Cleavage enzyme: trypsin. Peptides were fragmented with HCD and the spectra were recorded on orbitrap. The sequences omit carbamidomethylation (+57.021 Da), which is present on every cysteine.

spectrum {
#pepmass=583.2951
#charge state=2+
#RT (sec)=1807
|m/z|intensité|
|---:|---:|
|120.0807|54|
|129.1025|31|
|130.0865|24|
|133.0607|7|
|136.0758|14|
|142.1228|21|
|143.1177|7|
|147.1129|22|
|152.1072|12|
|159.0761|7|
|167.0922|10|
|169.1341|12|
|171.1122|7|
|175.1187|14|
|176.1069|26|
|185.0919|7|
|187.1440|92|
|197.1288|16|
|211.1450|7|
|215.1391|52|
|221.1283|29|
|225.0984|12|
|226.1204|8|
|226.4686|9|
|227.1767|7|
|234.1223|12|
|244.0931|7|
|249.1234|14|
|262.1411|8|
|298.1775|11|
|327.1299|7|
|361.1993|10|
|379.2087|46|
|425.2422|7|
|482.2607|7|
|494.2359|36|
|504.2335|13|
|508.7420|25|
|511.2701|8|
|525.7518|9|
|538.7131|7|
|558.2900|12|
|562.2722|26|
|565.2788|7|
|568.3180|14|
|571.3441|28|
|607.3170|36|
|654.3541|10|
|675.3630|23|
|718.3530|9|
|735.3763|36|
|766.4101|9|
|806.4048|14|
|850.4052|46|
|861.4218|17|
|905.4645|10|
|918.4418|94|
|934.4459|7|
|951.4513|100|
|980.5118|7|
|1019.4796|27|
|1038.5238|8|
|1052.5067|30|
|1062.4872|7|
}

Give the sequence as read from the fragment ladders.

Precursor: m/z 583.2951; charge: 2+; neutral mass: 1164.576 Da.

y ladder from the C-terminus, baseline water + proton = 19.018:
y1 175.1187: +156.1009 = R
y3 379.2087: +204.0900 = a gap that fits F + G (order open)
y4 494.2359: +115.0272 = D
y5 607.3170: +113.0811 = L/I
y6 735.3763: +128.0593 = Q
y7 850.4052: +115.0289 = D
y8 951.4513: +101.0461 = T
y9 1052.5067: +101.0554 = T
Gap from the last y ion to MH+: 113.08 = L/I

That gives LTTDQLD<204.0900>R; these steps do not settle the rest. Leu and Ile weigh the same, so both are written L.

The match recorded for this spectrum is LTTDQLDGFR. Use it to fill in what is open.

GF weighs 204.090, for the gap of 204.0900.
Total: 1164.578 Da calculated, 1164.576 Da from the precursor.

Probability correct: 99%
Explained peaks: Imm-F = 120.08; y(1) = 175.12; a(2) = 187.14; b(2)-18 = 197.13; b(2) = 215.14; int. DQ = 244.09; b(3)-18 = 298.18; y(3)-18 = 361.20; y(3) = 379.21; y(4) = 494.24; y(5) = 607.32; y(6)-17 = 718.35; y(6) = 735.38; y(7) = 850.41; y(8) = 951.45; y(9) = 1052.51